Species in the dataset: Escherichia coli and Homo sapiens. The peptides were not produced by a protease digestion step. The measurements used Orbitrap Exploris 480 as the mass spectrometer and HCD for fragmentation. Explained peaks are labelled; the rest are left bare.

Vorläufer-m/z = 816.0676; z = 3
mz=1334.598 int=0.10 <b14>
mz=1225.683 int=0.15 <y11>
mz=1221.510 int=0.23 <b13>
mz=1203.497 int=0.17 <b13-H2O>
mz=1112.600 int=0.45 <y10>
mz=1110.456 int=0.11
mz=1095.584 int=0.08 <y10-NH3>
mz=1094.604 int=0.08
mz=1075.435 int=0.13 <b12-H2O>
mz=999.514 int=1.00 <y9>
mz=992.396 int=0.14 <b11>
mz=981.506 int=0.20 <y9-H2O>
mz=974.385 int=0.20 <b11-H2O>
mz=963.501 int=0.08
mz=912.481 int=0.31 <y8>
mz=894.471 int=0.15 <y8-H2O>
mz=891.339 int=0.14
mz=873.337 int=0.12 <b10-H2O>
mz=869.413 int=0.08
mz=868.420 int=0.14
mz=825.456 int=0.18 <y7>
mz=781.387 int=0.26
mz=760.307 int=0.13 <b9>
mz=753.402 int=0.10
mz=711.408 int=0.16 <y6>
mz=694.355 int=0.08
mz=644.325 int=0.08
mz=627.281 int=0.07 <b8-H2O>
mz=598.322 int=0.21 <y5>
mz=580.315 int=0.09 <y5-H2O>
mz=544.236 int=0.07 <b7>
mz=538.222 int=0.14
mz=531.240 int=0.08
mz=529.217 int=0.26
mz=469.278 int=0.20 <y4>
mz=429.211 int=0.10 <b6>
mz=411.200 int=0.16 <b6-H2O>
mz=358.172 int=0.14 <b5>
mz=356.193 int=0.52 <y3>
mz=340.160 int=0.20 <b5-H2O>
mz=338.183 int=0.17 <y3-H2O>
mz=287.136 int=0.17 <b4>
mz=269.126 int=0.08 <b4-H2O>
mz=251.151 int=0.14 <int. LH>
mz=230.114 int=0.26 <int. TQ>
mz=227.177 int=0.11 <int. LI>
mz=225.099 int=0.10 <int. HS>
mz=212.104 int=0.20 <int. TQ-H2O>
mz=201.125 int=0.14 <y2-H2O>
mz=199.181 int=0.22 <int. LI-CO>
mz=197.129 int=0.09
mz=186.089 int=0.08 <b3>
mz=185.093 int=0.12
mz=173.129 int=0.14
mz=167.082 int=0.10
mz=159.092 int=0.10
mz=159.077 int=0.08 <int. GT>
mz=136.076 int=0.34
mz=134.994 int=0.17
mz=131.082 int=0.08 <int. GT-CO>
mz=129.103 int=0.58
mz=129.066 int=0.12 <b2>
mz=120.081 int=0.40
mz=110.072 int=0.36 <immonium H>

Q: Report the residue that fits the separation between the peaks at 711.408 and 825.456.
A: Measured gap 114.048 versus residue mass 114.043: a match to asparagine (N).

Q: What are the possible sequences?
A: GAGTAADTDMTTQLISSNLELHSL (confidence 0.99)